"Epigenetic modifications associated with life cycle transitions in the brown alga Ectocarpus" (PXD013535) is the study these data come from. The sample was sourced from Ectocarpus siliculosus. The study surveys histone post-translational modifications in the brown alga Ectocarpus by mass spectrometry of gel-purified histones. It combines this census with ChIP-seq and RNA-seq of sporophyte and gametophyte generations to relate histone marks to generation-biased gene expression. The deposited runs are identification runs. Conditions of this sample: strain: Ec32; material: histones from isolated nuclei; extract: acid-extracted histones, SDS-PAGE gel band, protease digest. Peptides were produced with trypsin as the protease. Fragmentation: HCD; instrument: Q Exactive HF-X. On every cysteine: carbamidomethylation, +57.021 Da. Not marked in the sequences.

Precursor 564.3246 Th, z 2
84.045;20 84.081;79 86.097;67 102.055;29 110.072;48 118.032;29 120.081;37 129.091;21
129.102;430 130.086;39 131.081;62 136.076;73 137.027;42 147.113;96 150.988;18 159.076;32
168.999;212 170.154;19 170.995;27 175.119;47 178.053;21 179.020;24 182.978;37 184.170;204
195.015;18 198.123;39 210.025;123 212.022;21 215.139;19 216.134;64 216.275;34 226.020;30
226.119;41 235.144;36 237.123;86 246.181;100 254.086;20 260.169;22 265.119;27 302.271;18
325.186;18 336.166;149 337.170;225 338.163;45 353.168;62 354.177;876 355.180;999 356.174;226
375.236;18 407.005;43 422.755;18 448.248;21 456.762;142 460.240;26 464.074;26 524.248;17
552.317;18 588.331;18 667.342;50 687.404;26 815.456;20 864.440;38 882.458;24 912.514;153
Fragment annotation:
147.113: y(1) +K
246.181: y(2) +V
588.331: y(5) +QVD
687.404: y(6) +V
815.456: y(7) +Q
912.514: y(8) +P
456.762: y(8) 2+
216.134: b(2) +SK
882.458: b(8)
129.102: y(1)-H2O
130.086: y(1)-NH3
448.248: y(8)-NH3 2+
198.123: b(2)-H2O
84.045: immonium Q-NH3
84.081: immonium K-NH3
Top hit: SKPQVQVDVK - very likely
Elemental formula: C49H86N14O16; Calculated monoisotopic mass: 1126.6346 Da; Precursor error: +0.0 ppm; Share of listed intensity explained: 22%; Bonds covered: 6 of 9; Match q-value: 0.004; Residues the ladder does not order: S1-K2, Q6-D8